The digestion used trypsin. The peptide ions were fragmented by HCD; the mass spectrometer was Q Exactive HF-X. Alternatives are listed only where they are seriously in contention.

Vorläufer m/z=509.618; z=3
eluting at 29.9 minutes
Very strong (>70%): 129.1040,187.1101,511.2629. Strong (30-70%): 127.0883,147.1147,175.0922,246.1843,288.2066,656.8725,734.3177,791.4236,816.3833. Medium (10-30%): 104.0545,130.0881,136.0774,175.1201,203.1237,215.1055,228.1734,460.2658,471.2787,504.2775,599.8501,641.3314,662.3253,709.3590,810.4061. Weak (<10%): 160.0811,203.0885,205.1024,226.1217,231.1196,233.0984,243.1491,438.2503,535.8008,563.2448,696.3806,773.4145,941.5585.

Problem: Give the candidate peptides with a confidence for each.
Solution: DVNKEPLRAEEVK [99%]

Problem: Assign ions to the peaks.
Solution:
147.1147 y1
246.1843 y2
504.2775 y4
941.5585 y8
471.2787 y8^2
535.8008 y9^2
599.8501 y10^2
656.8725 y11^2
438.2503 y11^3
215.1055 b2
641.3314 b11^2
129.1040 y1-H2O
130.0881 y1-NH3
228.1734 y2-H2O
187.1101 a2
696.3806 PLRAEE internal